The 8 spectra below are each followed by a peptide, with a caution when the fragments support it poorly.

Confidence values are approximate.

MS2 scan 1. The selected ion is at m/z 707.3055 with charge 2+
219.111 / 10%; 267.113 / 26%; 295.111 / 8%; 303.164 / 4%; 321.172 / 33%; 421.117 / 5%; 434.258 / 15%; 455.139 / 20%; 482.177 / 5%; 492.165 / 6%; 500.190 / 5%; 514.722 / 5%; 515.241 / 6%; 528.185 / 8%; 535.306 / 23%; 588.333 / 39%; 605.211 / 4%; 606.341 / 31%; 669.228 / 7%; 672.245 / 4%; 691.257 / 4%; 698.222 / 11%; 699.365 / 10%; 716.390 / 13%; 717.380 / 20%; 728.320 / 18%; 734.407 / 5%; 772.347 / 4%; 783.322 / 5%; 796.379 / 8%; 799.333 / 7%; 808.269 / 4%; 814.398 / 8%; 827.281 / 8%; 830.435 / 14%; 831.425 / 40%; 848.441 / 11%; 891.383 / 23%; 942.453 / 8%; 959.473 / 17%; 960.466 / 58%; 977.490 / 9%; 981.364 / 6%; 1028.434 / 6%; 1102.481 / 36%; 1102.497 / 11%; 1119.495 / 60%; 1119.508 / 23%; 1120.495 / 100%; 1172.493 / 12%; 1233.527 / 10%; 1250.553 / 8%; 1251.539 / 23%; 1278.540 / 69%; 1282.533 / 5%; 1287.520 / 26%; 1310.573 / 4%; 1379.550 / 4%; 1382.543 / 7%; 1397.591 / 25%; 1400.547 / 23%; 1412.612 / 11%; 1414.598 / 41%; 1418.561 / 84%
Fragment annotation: {"y6-H2O": 588.333, "y10-NH3": 1102.481, "y3": 321.172, "y6": 606.341, "a2": 267.113, "y5": 535.306, "y10": 1119.508, "b3": 455.139, "y9": 959.473, "y4": 434.258, "y8-H2O": 830.435, "y7-H2O": 716.390, "y8": 848.441, "y11-NH3": 1233.527, "y9-NH3": 942.453, "y11": 1250.553, "b2": 295.111, "y3-H2O": 303.164, "b6": 808.269}
Best match: YMC[Carbamidomethyl]E[Dehydrated]NQATISSK - favoured

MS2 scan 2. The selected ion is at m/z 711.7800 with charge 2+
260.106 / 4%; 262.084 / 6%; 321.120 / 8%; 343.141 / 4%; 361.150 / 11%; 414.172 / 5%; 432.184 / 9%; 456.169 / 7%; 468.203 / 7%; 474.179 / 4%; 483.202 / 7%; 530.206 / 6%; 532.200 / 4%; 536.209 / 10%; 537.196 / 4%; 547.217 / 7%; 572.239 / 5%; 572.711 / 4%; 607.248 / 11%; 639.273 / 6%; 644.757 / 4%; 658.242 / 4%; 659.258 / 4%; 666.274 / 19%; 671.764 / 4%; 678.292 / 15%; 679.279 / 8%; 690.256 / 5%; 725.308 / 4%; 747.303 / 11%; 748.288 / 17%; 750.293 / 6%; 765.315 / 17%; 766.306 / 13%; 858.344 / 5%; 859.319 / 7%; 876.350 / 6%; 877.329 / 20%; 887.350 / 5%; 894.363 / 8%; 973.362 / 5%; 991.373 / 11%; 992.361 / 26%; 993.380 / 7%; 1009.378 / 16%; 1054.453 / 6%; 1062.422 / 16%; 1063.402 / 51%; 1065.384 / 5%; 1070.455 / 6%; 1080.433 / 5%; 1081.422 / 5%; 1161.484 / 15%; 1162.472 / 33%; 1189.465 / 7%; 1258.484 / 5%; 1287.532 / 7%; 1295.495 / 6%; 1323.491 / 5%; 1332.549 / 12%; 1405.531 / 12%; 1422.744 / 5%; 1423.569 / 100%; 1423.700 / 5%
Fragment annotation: {"y7": 765.315, "y7-NH3": 748.288, "y10": 1062.422, "y6": 678.292, "y11": 1161.484, "y9": 991.373, "y7-H2O": 747.303, "b3": 361.150, "y5": 607.248, "y4": 536.209, "b4": 432.184, "b5": 547.217, "y8-NH3": 859.319, "y8": 876.350, "b2": 262.084, "b4-H2O": 414.172, "y9-H2O": 973.362, "y11-H2O 2+": 572.239, "y8-H2O": 858.344, "b9": 887.350, "b6": 658.242, "b3-H2O": 343.141}
Best match: TC[Carbamidomethyl]VADE[Dehydrated]SAANC[Carbamidomethyl]DK - favoured or TC[Carbamidomethyl]VAD[Dehydrated]ESAANC[Carbamidomethyl]DK - outside chance or TC[Carbamidomethyl]VADES[Dehydrated]AANC[Carbamidomethyl]DK - outside chance
The doubt is over which residue is modified.
Organism: Mus musculus

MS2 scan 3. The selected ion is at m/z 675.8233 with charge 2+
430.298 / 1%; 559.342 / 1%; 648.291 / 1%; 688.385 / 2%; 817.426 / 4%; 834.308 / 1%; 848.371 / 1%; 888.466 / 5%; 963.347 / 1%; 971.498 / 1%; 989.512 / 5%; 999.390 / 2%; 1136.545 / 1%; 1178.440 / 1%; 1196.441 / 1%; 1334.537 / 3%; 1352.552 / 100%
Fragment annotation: {"y9": 989.512, "y8": 888.466, "y7": 817.426, "y6": 688.385, "y10": 1136.545, "y5": 559.342, "y9-H2O": 971.498, "y4": 430.298}
Best match: VN[Deamidated]M[Oxidation]TAEEEGLLK - probable
PTMs: deamidation on N2 and oxidation on M3
Bonds covered: 7 of 11
Organism: Mus musculus

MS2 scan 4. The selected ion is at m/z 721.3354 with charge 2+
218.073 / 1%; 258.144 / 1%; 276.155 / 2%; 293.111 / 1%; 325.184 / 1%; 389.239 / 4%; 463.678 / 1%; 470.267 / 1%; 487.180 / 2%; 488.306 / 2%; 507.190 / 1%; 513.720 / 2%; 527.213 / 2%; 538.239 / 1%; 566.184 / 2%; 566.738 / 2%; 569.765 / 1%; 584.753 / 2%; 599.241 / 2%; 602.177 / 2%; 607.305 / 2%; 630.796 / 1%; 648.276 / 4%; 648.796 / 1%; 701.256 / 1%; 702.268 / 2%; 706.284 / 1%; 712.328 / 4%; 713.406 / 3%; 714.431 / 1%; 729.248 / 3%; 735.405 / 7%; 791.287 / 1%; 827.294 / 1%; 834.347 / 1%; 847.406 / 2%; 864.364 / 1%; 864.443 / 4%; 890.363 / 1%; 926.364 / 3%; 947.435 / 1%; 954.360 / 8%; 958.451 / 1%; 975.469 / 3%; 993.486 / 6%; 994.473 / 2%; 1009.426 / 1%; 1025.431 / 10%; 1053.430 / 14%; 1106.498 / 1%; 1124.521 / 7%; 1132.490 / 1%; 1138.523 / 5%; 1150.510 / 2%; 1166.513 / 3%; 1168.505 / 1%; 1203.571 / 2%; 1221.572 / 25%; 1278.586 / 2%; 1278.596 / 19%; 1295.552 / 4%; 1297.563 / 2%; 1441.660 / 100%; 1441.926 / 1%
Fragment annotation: {"prec": 1441.660, "y10": 1221.572, "y11": 1278.596, "b9": 1053.430, "a9": 1025.431, "b8": 954.360, "y9": 1124.521, "y8": 993.486, "a10": 1138.523, "b11": 1295.552, "y3": 389.239, "y7": 864.443, "prec-H2O 2+": 712.328, "b6": 729.248, "y8-H2O": 975.469, "b10": 1166.513, "a8": 926.364, "y7-NH3": 847.406, "y10-H2O": 1203.571, "y4": 488.306, "y2": 276.155, "y11-H2O 2+": 630.796, "y2-H2O": 258.144, "int. PQV": 325.184, "a6": 701.256, "y9-H2O": 1106.498}
Best match: YGPMEEPQVIEK with a sodium ion in place of a proton (+21.982 Da) (unlocalised) - probable
Organism: Mus musculus

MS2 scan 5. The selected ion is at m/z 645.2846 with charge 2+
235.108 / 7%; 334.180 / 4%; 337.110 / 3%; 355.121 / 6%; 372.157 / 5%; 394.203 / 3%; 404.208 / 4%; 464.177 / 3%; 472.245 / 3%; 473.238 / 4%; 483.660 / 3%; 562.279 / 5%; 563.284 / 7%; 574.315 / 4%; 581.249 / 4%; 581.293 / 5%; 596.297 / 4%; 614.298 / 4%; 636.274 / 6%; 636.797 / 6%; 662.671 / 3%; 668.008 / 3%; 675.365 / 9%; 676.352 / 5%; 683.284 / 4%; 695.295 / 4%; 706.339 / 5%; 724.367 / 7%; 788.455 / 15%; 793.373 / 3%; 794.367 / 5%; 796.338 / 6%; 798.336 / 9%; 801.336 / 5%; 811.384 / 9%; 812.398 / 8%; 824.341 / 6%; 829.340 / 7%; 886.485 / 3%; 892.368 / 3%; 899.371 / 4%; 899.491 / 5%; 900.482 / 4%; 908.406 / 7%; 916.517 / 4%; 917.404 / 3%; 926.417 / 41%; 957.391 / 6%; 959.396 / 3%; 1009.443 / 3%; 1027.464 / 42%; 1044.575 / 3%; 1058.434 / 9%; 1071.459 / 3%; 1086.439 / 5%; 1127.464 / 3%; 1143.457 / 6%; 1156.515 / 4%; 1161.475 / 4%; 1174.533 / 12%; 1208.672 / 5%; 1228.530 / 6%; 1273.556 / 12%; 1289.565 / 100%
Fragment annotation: none made
Best match: unknown

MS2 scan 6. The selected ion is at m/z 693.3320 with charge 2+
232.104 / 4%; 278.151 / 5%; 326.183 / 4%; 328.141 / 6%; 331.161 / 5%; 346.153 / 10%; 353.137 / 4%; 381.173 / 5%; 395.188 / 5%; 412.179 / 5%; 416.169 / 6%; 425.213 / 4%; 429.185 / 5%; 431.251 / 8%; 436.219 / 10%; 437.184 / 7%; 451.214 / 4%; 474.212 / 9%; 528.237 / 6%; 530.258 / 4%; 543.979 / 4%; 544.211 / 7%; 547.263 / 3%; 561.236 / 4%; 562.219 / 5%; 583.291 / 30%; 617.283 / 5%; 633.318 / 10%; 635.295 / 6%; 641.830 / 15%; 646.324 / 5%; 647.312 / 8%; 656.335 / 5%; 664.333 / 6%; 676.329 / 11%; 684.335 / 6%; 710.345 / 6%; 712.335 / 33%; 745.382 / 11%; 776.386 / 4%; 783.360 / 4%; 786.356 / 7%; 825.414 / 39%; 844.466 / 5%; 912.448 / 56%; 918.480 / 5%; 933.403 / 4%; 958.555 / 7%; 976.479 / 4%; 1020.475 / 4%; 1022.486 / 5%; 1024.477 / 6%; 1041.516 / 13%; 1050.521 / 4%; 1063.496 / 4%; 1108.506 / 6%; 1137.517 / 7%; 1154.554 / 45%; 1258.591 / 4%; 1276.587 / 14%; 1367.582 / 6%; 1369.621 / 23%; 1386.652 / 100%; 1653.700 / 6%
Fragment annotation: {"y8": 912.448, "y10": 1154.554, "y7": 825.414, "y6": 712.335, "y5": 583.291, "y11 2+": 641.830, "y4": 436.219, "b3": 346.153, "y11-NH3 2+": 633.318, "b4": 474.212, "y10-NH3": 1137.517, "b5-NH3": 544.211, "int. FSAM": 437.184, "b7-NH3": 786.356, "prec-H2O 2+": 684.335, "b3-H2O": 328.141, "b10": 1108.506, "y2": 278.151, "y9-H2O": 1022.486, "b5": 561.236, "b8-NH3": 933.403}
Best match: CKNQSLEFSAMK - secure
PTMs: none
Bonds covered: 9 of 11

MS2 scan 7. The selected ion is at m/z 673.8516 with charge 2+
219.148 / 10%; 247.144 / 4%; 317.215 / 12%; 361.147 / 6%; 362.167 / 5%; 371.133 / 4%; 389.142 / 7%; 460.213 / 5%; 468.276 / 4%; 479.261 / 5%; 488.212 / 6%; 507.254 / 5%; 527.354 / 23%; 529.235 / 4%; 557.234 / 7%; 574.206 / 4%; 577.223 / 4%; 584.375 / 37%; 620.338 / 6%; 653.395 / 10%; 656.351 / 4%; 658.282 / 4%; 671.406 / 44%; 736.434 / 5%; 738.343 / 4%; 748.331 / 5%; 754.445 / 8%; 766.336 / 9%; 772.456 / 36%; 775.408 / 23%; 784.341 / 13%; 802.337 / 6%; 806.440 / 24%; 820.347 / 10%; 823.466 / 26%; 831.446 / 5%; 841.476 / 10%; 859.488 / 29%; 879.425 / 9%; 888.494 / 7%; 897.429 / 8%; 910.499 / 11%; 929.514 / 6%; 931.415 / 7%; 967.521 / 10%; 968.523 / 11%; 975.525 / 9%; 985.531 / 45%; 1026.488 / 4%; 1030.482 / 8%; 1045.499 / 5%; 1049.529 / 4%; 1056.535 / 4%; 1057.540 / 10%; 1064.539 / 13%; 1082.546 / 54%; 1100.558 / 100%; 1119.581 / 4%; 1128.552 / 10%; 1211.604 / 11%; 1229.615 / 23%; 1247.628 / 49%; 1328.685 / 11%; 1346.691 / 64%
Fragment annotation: {"y12": 1100.558, "prec": 1346.691, "y12-H2O": 1082.546, "y13": 1247.628, "y11": 985.531, "y7": 671.406, "y6": 584.375, "y8": 772.456, "y9": 859.488, "y13-H2O": 1229.615, "y5": 527.354, "y3": 317.215, "y11-H2O M+1": 968.523, "y10-H2O": 910.499, "y11-H2O": 967.521, "y9-H2O": 841.476, "a2": 219.148, "b9": 820.347, "y7-H2O": 653.395, "y8-H2O": 754.445, "b11": 1030.482, "int. FDGS[Dehydrated]": 389.142, "b6-H2O": 557.234, "b9-H2O": 802.337, "b5": 488.212, "b3": 362.167, "b7-H2O": 658.282, "b2": 247.144}
Best match: VFDGS[Dehydrated]STSGPLLGK - favoured or VFDGSS[Dehydrated]TSGPLLGK - outside chance
The doubt is over which residue is modified.
Organism: Mus musculus

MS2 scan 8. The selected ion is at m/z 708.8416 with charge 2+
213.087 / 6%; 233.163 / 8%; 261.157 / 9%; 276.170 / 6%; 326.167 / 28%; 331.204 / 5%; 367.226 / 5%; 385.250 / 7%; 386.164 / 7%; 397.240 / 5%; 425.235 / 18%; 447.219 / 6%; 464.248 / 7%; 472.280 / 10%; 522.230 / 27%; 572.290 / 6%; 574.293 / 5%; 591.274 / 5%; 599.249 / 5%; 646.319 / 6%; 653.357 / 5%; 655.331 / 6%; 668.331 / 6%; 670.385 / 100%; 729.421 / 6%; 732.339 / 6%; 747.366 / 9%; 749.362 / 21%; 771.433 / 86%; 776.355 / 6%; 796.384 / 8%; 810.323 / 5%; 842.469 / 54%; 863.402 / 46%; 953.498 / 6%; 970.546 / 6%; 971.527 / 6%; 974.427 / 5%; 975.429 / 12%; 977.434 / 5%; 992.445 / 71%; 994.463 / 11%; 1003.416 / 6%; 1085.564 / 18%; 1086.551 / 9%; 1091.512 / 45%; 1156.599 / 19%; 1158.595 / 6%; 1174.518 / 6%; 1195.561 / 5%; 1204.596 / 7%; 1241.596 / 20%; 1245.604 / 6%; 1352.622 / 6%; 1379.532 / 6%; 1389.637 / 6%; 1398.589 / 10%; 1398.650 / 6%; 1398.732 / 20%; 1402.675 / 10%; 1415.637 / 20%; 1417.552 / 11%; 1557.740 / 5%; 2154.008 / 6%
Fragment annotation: {"y8": 992.445, "y7": 863.402, "y9": 1091.512, "b3": 326.167, "y4": 522.230, "y6": 749.362, "b4": 425.235, "y8-NH3": 975.429, "b7": 796.384, "y10": 1204.596, "b2": 213.087, "y2": 276.170, "b6": 668.331, "y6-NH3": 732.339, "y8-H2O": 974.427}
Best match: [Delta:H(2)C(2)]-ADIVENQVMDTR - probable
PTMs: an acetaldehyde adduct on the N-terminus
Bonds covered: 8 of 11
Organism: Mus musculus

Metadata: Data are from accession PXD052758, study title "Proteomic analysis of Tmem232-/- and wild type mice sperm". Sample from Mus musculus. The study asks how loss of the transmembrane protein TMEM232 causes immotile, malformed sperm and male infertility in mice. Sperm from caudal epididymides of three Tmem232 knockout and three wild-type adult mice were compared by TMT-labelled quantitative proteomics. Proteolytic enzyme: trypsin. Spectrometer: timsTOF Pro. Processing: isotope clusters collapsed and converted to charge 1; other peaks left as measured.